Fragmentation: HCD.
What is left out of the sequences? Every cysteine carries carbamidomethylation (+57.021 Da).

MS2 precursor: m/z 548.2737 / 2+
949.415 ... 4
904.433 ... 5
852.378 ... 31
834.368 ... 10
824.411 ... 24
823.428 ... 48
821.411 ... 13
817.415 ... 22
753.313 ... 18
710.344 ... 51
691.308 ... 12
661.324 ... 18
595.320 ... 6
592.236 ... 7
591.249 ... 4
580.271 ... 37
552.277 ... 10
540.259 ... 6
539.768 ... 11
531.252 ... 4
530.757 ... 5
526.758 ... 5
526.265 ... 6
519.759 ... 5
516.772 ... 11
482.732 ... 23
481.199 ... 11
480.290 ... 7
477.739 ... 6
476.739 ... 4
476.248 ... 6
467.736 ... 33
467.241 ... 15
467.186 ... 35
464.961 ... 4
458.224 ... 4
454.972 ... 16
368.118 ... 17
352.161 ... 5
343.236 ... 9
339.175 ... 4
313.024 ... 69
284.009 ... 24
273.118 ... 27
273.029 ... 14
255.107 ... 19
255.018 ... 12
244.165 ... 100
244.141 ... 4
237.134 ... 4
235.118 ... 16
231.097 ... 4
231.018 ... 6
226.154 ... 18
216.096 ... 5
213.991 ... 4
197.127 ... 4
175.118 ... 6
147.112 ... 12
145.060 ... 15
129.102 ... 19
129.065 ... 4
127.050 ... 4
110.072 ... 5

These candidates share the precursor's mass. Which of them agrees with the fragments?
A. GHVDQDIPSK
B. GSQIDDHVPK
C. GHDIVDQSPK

GSQIDDHVPK, listed as B. b and y ion matches: 2 for A, 13 for B and 4 for C.

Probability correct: 99%
Peak assignments: 110.072 [immonium H] | 127.050 [b2-H2O] | 129.102 [y1-H2O] | 145.060 [b2] | 147.112 [y1] | 197.127 [VP internal] | 216.096 [SQ internal] | 226.154 [y2-H2O] | 237.134 [HV internal] | 244.165 [y2] | 255.107 [b3-H2O] | 273.118 [b3] | 343.236 [y3] | 352.161 [DHV internal] | 368.118 [DDH internal] | 467.186 [DDHV internal] | 467.241 [y8-H2O²⁺] | 467.736 [y8-NH3²⁺] | 476.248 [y8²⁺] | 480.290 [y4] | 481.199 [IDDH internal] | 519.759 [y9²⁺] | 595.320 [y5] | 710.344 [y6] | 753.313 [b7] | 823.428 [y7] | 834.368 [b8-H2O] | 852.378 [b8]